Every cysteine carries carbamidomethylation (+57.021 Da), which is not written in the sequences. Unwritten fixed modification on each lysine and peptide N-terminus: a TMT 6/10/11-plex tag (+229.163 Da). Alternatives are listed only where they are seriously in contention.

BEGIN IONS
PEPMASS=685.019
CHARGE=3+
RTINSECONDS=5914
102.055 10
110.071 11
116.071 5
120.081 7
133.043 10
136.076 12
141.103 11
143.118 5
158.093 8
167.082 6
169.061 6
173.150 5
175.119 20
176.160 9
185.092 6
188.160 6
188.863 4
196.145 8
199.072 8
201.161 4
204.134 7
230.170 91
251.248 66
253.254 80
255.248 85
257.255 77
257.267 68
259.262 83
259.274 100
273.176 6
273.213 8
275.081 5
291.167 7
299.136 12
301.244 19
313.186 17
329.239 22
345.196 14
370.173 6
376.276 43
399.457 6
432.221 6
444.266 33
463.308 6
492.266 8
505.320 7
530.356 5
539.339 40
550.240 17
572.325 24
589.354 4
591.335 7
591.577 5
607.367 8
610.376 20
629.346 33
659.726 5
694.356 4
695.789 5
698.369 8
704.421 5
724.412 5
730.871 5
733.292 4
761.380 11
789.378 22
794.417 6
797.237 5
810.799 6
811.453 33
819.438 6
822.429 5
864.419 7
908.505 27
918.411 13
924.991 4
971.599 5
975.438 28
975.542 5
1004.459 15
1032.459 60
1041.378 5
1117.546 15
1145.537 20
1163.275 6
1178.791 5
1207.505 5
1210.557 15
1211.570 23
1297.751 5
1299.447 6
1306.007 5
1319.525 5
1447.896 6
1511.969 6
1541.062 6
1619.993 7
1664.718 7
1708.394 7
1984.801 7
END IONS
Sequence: VDQGCEGGLPSNAYK
Reliability: 99%
PTMs: only the fixed ones
Chemical formula: C82[13C]8H143N21[15N]2O29S
Calculated mass: 2052.0352 Da
Intensity explained: 37%
Backbone bonds with an ion: 14 of 14
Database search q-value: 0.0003
From protein: Cathepsin F (MGAL_10B019007, A0A8B6GN74)
Position in protein: 475-489
Precursor neutral mass: 2052.035 Da
Order not fixed by the main ion series: none
Annotation: E immonium (102.06), C(cam) immonium (133.04), Y immonium (136.08), intact tag (230.17), PSN internal (299.14), a1 (301.24), b1 (329.24), PSNA internal (370.17), y1 (376.28), b2 (444.27), y2 (539.34), b3 (572.33), y3 (610.38), b4 (629.35), y4 (724.41), a5 (761.38), b5 (789.38), y5-NH3 (794.42), y5 (811.45), y6 (908.51), b6 (918.41), b7 (975.44), b8 (1032.46), a9 (1117.55), b9 (1145.54)

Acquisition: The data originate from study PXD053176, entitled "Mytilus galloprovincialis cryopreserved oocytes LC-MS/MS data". Sample species: Mytilus galloprovincialis. Conditions of this sample: material: oocytes; multiplexed conditions: seawater control, DMSO 1.5 M, ethylene glycol 1.5 M, each cryoprotectant with flash freezing or monitored slow freezing; fraction: 3. The protease here was trypsin. These spectra were measured on LTQ Orbitrap Elite.